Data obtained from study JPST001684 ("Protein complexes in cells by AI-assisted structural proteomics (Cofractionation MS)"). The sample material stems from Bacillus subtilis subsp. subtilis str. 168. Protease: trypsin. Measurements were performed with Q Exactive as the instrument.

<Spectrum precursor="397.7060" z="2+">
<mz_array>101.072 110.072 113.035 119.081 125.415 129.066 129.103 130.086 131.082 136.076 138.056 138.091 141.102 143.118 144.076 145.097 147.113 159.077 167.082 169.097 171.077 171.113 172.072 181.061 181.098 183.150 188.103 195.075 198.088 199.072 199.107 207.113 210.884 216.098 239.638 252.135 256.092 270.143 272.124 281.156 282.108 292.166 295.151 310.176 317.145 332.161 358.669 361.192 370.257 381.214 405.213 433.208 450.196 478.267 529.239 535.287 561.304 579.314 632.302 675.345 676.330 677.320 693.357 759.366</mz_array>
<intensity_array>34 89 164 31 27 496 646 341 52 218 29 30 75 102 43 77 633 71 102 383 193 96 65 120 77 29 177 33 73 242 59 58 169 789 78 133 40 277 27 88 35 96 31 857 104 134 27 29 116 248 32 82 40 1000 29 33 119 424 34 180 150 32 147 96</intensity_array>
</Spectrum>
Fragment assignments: y1 = 147.113 | y2 = 310.176 | y3 = 381.214 | y4 = 478.267 | y4(2+) = 239.638 | y5 = 579.314 | y6 = 693.357 | b2 = 216.098 | b3 = 317.145 | y1-H2O = 129.103 | y1-NH3 = 130.086 | y2-H2O = 292.166 | y5-H2O = 561.304 | y5-H2O(2+) = 281.156 | y6-H2O = 675.345 | y6-NH3 = 676.330 | b2-H2O = 198.088 | b2-NH3 = 199.072 | a2 = 188.103 | internal PA-CO = 141.102 | internal PA = 169.097 | internal TP-CO = 171.113 | internal TP-H2O = 181.098 | internal TP = 199.107 | internal TPA-H2O = 252.135 | internal TPA = 270.143 | internal PAY = 332.161 | internal TPAY = 433.208 | immonium Y = 136.076
Peptide candidates:
* TNTPAYK [0.99]
Mods: none
Chemical formula: C35H55N9O12
Mass error: +0.5 ppm
Residues whose order the peaks leave open: none